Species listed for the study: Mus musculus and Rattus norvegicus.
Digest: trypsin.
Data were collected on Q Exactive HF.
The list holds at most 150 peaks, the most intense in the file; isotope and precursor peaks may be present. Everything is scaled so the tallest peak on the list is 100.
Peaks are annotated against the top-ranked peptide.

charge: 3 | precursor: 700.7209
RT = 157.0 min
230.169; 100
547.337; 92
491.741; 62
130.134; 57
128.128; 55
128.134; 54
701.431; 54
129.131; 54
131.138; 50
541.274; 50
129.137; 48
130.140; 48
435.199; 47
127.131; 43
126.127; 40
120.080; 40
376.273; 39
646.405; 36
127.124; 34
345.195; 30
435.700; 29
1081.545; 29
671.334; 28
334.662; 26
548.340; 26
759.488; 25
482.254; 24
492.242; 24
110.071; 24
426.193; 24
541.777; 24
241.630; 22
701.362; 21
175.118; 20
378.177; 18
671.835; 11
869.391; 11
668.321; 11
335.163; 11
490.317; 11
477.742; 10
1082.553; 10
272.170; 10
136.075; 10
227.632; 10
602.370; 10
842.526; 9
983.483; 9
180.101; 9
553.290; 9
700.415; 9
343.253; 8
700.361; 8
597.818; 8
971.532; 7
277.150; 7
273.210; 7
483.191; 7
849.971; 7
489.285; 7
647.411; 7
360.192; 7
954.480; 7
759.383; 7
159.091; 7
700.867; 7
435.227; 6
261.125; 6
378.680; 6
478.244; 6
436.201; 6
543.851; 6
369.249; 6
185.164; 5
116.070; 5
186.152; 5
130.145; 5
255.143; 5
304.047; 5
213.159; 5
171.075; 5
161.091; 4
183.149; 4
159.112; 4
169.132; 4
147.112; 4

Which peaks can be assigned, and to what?
imm(H) 110.071
reporter 126.127
reporter 127.124
reporter 127.131
reporter 128.128
reporter 128.134
reporter 129.131
reporter 129.137
reporter 130.134
reporter 130.140
reporter 130.145
reporter 131.138
IV-CO internal 185.164
IV internal 213.159
cleaved tag 230.169
b2++ 241.630
IM[Oxidation] internal 261.125
b3++ 277.150
b4++ 334.662
b4++ M+1 335.163
b1 345.195
VIM[Oxidation] internal 360.192
y1 376.273
b5++ 378.177
b5++ M+1 378.680
b6-H2O++ 426.193
b6++ 435.199
b6++ M+1 435.700
b6++ M+2 436.201
b2 482.254
y2 490.317
b7++ 491.741
b7++ M+1 492.242
b8++ 541.274
b8++ M+1 541.777
y3 547.337
y3 M+1 548.340
b3 553.290
b9++ 597.818
y4 646.405
y4 M+1 647.411
b4 668.321
b10++ 671.334
b10++ M+1 671.835
y5 759.488
y6-CH4SO 842.526
b6 869.391
b8 1081.545
b8 M+1 1082.553

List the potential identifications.
[TMT6plex]-DHADSNIVIM[Oxidation]LVGNK[TMT6plex] (confidence 0.99)

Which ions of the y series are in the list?
y1, y2, y3, y4 and y5.

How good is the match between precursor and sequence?
Using the theoretical m/z of 700.7223, one obtains an error of -2.0 ppm.

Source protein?
Ras-related protein Rab-11B (Rab11b, P46638, Mus musculus), residues 111 to 125; it is shared, with other genes numbering 3.